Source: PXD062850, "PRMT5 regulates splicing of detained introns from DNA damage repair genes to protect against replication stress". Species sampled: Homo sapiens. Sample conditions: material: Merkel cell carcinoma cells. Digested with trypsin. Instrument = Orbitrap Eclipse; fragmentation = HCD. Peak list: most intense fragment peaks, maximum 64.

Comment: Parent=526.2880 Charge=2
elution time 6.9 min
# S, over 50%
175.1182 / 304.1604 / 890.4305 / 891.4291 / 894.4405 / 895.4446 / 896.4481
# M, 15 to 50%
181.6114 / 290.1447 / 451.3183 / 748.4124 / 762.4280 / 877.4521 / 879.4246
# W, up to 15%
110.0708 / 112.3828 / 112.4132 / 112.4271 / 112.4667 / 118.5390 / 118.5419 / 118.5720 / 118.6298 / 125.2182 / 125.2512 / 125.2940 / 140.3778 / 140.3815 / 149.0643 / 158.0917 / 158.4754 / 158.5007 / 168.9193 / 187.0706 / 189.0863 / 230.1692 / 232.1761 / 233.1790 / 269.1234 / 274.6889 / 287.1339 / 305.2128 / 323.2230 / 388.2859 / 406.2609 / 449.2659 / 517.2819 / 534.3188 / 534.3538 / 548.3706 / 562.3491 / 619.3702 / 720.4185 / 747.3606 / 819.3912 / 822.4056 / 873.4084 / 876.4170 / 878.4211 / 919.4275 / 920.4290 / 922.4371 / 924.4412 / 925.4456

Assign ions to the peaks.
175.12	y1
304.16	y2
449.27	b2
562.35	b3
619.37	b4
748.41	b5
877.45	b6
158.09	y1-NH3
287.13	y2-NH3
534.35	a3
720.42	a5
517.28	precursor-H2O(2+)
305.21	tag ion

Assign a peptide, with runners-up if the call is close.
[TMTpro]-GSLGEER
Reliability: probable

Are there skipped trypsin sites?
Count: 0.

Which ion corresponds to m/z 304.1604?
Assignment for m/z 304.1604: y2, i.e. the last 2 residues (ER), charge 1+.